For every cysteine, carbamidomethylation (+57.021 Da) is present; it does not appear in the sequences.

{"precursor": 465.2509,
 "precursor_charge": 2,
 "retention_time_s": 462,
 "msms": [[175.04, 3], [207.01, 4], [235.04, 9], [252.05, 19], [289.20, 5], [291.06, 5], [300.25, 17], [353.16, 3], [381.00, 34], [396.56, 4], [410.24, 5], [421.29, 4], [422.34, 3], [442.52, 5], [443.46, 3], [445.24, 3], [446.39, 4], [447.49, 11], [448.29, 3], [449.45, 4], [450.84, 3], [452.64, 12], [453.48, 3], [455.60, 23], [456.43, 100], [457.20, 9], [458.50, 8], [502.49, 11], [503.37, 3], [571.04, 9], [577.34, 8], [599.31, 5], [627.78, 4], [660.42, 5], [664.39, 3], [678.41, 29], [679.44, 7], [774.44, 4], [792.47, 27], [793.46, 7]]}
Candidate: HNTLAAFR
Match probability: 0.99
Monoisotopic mass: 928.4879 Da; Explained intensity: 53%; Bonds covered: 4 of 7; Measured neutral mass: 928.487 Da
Fragment annotation:
m/z 456.43: precursor-H2O++
m/z 678.41: y6
m/z 792.47: y7
m/z 252.05: b2
m/z 235.04: b2-NH3
m/z 577.34: y5
m/z 679.44: y6 M+1
m/z 793.46: y7 M+1
m/z 660.42: y6-H2O
m/z 289.20: y5++
m/z 774.44: y7-H2O
m/z 175.04: y1
m/z 353.16: b3

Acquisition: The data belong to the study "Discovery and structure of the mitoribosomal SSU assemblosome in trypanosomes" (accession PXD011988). Source organism: Trypanosoma brucei brucei TREU927. Sample conditions: strain: TREU927; material: affinity-purified mitoribosomal small subunit assembly intermediate. The protease here was trypsin. The instrument in this experiment was LTQ Orbitrap Elite. Fragment masses are of low resolution, good to about 0.5 m/z.